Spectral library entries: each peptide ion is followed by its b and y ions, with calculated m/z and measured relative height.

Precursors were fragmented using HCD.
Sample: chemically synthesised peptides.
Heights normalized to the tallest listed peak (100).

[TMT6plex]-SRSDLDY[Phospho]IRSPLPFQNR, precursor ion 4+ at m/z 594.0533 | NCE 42
BEGIN PEAKS
175.119:31 <y_1>
237.155:12 <b_2^2+>
280.671:6 <b_3^2+>
289.162:3 <y_2>
317.202:4 <b_1>
331.174:10 <y_5^2+>
338.185:100 <b_4^2+>
394.727:5 <b_5^2+>
417.220:12 <y_3>
452.240:58 <b_6^2+>
472.568:14 <b_9^3+>
501.578:7 <b_10^3+>
533.929:4 <b_11^3+>
557.809:3 <y_9^2+>
564.289:21 <y_4>
571.624:13 <b_12^3+>
573.755:32 <b_7^2+>
603.975:3 <b_13^3+>
614.352:3 <y_10^2+>
630.297:7 <b_8^2+>
652.998:3 <b_14^3+>
661.342:81 <y_5>
675.362:2 <b_4>
686.337:3 <y_16^3+>
708.348:5 <b_9^2+>
735.866:10 <y_11^2+>
774.426:4 <y_6>
793.380:8 <y_12^2+>
849.922:8 <y_13^2+>
856.932:4 <b_12^2+>
871.478:20 <y_7>
903.473:3 <b_6>
958.510:11 <y_8>
END PEAKS

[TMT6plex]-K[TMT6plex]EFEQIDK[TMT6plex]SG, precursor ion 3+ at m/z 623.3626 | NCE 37
BEGIN PEAKS
294.218:13 <b_1^2+>
358.739:52 <b_2^2+>
432.273:25 <b_3^2+>
496.794:57 <b_4^2+>
520.329:100 <y_3>
560.824:75 <b_5^2+>
587.428:12 <b_1>
635.356:70 <y_4>
674.879:55 <b_7^2+>
716.471:11 <b_2>
748.440:35 <y_5>
863.539:9 <b_3>
876.499:29 <y_6>
992.582:20 <b_4>
1005.541:18 <y_7>
1120.640:20 <b_5>
1152.610:13 <y_8>
1348.751:9 <b_7>
END PEAKS

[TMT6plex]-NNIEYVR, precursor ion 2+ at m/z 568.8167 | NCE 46
BEGIN PEAKS
175.119:100 <y_1>
274.187:11 <y_2>
344.213:26 <b_1>
437.251:28 <y_3>
458.256:92 <b_2>
566.293:7 <y_4>
571.340:41 <b_3>
679.377:5 <y_5>
700.383:67 <b_4>
793.420:5 <y_6>
863.446:7 <b_5>
END PEAKS

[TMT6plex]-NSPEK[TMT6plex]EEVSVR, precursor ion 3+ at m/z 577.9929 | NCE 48
BEGIN PEAKS
175.119:100 <y_1>
274.187:10 <y_2>
344.213:45 <b_1>
361.219:13 <y_3>
431.245:42 <b_2>
460.288:32 <y_4>
507.803:21 <b_5^2+>
538.319:4 <y_7^2+>
589.330:19 <y_5>
636.845:43 <b_7^2+>
651.367:10 <y_9^2+>
657.341:19 <b_4>
686.380:6 <b_8^2+>
694.883:6 <y_10^2+>
718.373:10 <y_6>
729.896:4 <b_9^2+>
779.430:4 <b_10^2+>
END PEAKS

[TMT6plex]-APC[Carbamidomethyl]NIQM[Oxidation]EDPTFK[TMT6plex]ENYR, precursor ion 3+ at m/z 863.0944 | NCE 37
BEGIN PEAKS
175.119:5 <y_1>
301.207:23 <b_1>
338.182:2 <y_2>
452.225:5 <y_3>
543.301:3 <y_6^2+>
558.291:4 <b_3>
581.268:2 <y_4>
593.825:1 <y_7^2+>
642.351:100 <y_8^2+>
672.334:13 <b_4>
699.864:3 <y_9^2+>
764.386:1 <y_10^2+>
785.418:8 <b_5>
913.476:5 <b_6>
938.526:1 <y_5>
1085.594:1 <y_6>
1125.550:3 <b_15^2+>
1144.038:1 <y_16^2+>
1283.695:9 <y_8>
1304.581:2 <b_9>
END PEAKS